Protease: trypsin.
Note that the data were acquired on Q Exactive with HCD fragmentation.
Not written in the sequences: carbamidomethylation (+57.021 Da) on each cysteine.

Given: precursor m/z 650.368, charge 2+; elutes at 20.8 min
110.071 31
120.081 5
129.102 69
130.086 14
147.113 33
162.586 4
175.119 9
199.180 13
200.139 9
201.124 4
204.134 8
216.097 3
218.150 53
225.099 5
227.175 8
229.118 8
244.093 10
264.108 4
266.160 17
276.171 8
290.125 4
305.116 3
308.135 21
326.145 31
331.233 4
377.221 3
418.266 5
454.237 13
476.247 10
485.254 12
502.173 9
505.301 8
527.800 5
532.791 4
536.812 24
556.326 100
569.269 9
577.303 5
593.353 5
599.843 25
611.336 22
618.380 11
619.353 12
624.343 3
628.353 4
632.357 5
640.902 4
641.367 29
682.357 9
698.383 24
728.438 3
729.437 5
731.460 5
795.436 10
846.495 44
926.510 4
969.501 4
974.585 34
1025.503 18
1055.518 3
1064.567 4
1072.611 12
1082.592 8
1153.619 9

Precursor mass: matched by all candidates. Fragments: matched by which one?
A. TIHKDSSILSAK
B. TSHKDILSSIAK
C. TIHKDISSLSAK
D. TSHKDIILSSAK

Best fit: B
Matched b and y ions stand at 9 for A, 20 for B, 9 for C and 17 for D.

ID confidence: 0.99
Peak assignments: y10^2 at 556.326; y1-18 at 129.102; y2 at 218.150; y8 at 846.495; y9 at 974.585; y1 at 147.113; b3 at 326.145; imm(H) at 110.071; precursor-18^2 at 641.367; y11^2 at 599.843; b3-18 at 308.135; HK internal at 266.160; y1-17 at 130.086; IL-28 internal at 199.180; b4 at 454.237; b9^2 at 485.254; y6 at 618.380; b7 at 795.436; b9-18^2 at 476.247; b11 at 1153.619; b5 at 569.269; b6 at 682.357; y2-18 at 200.139; IL internal at 227.175; y5 at 505.301; DI internal at 229.118; b10 at 1082.592; y7 at 731.460; SH internal at 225.099; y4 at 418.266; b9 at 969.501; y3 at 331.233; b10-18 at 1064.567; b10-18^2 at 532.791; y2-17 at 201.124